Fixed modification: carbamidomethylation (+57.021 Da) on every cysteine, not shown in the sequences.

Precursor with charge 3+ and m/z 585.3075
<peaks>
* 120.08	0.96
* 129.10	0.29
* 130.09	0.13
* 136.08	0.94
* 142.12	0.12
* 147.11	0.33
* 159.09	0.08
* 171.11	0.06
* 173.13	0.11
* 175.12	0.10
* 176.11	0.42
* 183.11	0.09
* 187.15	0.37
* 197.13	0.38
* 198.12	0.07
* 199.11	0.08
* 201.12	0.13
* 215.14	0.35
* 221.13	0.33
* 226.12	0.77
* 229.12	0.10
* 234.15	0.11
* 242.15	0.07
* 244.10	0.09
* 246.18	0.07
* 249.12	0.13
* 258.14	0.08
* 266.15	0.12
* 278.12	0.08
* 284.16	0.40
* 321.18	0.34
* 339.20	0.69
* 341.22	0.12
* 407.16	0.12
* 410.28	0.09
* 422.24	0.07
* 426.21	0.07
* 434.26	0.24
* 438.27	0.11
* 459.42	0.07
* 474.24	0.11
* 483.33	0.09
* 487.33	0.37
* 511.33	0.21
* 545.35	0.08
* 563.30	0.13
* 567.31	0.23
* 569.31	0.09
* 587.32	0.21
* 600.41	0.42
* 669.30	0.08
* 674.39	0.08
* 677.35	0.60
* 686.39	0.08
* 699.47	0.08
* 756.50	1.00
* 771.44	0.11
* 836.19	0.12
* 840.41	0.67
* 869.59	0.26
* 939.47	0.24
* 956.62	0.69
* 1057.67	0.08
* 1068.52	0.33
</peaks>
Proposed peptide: FTPQLVEVYNELSSK (99%)
Molecular formula: C80H124N18O26
Calculated mass: 1752.8934 Da
Explained intensity: 48%
Bond coverage: 12 of 14
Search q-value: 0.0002
Measured neutral mass: 1752.901 Da
Assigned peaks: 120.08 [imm(F)] | 129.10 [y1-H2O] | 130.09 [y1-NH3] | 136.08 [imm(Y)] | 147.11 [y1] | 221.13 [a2] | 234.15 [y2] | 249.12 [b2] | 321.18 [y3] | 339.20 [internal PQL] | 341.22 [internal QLV] | 407.16 [internal YNE] | 434.26 [y4] | 438.27 [internal PQLV] | 474.24 [b4] | 563.30 [y5] | 567.31 [internal PQLVE] | 569.31 [b5-H2O] | 587.32 [b5] | 677.35 [y6] | 686.39 [b6] | 840.41 [y7] | 939.47 [y8] | 1068.52 [y9]

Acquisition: The sample was taken from Arabidopsis thaliana. The digestion used trypsin. Instrument used: Q Exactive.